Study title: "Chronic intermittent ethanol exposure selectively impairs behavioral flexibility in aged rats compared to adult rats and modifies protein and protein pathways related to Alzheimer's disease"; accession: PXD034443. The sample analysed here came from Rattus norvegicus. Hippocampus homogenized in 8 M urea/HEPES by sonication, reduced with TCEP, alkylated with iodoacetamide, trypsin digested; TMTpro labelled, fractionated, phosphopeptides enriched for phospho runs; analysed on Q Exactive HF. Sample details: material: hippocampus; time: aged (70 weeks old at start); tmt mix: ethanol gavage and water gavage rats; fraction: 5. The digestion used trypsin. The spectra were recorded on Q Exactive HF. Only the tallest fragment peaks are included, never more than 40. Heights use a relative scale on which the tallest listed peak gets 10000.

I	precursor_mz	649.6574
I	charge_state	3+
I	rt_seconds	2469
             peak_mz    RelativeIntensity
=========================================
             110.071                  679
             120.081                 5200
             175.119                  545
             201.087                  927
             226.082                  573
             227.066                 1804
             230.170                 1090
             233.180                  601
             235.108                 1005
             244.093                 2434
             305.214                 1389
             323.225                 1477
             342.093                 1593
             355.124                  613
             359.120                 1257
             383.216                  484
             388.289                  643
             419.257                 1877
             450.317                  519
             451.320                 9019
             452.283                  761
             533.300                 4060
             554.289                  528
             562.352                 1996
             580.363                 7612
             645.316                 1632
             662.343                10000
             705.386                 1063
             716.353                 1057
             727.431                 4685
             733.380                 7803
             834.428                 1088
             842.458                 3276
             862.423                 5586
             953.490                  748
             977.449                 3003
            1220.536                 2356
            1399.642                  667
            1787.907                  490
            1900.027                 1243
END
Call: (tmtpro)-NNEAEDQDFEK(tmtpro)
Match probability: 99%
Lower-ranked matches: none in contention
Modifications: a TMTpro tag on the N-terminus and a TMTpro tag on K11 | Theoretical neutral mass: 1945.9514 Da | Species: Rattus norvegicus | Precursor neutral mass: 1945.950 Da
Interpreted peaks:
ion	m/z
imm. F	120.08
int EA	201.09
int NE-H2O	226.08
int NE	244.09
cleaved tag	305.21
int DQD	359.12
b1+	419.26
y1+	451.32
b2+	533.30
y2-H2O+	562.35
y2+	580.36
b3-NH3+	645.32
b3+	662.34
a4+	705.39
b4-NH3+	716.35
y3+	727.43
b4+	733.38
a5+	834.43
y4+	842.46
b5+	862.42
y5-NH3+	953.49
b6+	977.45
b8+	1220.54